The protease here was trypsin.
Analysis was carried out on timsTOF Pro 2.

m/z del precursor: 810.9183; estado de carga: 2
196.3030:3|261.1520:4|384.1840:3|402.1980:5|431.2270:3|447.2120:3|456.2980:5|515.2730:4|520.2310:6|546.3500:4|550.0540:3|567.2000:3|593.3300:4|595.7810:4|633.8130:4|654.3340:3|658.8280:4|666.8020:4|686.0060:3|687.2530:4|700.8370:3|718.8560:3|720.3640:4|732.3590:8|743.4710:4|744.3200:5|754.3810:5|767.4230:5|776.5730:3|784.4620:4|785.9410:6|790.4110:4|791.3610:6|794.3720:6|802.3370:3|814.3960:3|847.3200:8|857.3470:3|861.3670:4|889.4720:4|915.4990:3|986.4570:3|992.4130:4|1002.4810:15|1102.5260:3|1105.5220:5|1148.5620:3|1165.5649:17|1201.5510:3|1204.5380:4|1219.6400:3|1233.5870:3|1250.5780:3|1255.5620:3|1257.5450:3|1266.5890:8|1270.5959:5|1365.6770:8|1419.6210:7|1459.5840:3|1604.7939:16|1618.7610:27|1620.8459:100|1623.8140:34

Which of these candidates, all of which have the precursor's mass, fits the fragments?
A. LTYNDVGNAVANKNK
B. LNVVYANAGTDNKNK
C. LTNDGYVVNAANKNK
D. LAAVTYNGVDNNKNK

D, that is, LAAVTYNGVDNNKNK.

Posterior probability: 99%
Annotated peaks: y10 at 1165.5649 | y9 at 1002.4810 | y6 at 732.3590 | y11 at 1266.5890 | y12 at 1365.6770 | y14(2+) at 754.3810 | y2 at 261.1520 | b9 at 889.4720 | b8 at 790.4110 | y11(2+) at 633.8130 | y13(2+) at 718.8560 | y7-17 at 814.3960